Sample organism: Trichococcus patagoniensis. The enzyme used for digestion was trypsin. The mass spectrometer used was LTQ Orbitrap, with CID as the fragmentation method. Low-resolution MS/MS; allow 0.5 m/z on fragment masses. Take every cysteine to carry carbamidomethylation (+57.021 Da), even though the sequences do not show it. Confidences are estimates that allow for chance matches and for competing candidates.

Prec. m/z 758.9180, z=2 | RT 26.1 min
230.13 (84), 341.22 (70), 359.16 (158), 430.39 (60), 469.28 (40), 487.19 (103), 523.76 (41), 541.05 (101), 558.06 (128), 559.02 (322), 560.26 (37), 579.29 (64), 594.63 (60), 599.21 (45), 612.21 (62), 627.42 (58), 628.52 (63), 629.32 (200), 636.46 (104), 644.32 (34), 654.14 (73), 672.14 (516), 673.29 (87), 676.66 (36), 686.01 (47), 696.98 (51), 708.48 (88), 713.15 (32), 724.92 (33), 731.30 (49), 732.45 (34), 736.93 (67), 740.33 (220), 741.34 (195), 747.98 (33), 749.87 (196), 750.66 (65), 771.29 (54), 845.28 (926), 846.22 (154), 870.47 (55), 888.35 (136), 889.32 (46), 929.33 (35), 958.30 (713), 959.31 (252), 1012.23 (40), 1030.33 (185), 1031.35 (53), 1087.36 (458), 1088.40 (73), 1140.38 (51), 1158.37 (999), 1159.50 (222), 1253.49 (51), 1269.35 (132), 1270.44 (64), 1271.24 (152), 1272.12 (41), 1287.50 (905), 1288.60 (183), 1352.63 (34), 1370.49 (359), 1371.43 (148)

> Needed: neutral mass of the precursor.
1515.821 Da; that is (m/z − 1.00728) times 2.

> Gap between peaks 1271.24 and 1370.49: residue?
A gap of 99.25 fits valine (V), residue mass 99.07.

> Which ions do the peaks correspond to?
y3 +LVK (359.16), y4 +Q (487.19), y5 +A (558.06), y6 +A (629.32), y8 +SE (845.28), y9 +L (958.30), y10 +E (1087.36), y12 +EA (1287.50), y13(2+) +K (708.48), b2 +TK (230.13), b5 +EAE (559.02), b6 +L (672.14), b8 +SE (888.35), b10 +AA (1030.33), b12 +QL (1271.24), b12(2+) (636.46), b13 +V (1370.49), y4-H2O (469.28), y6-NH3 (612.21), y7-H2O (740.33), y12-H2O (1269.35), b5-H2O (541.05), b6-H2O (654.14), b10-H2O (1012.23), b12-H2O (1253.49), b13-H2O (1352.63), a7 (731.30), y11 or b11 (1158.37), prec-H2O(2+) (749.87), b6+i (673.29), y8+i (846.22), b8+i (889.32), b10+i (1031.35), y10+i (1088.40), b12+i (1272.12), y12+i (1288.60), b13+i (1371.43)

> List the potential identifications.
TKEAELSEAAQLVK, probability 99%

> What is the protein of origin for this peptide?
Alanine--tRNA ligase (alaS, A0A2T5IR94), residues 714 to 727.

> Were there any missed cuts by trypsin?
Missed cleavage count: 1; located after K2.

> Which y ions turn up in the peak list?
y3, y4, y5, y6, y8, y9, y10, y12 and y13.

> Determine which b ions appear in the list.
b2, b5, b6, b8, b10, b12 and b13.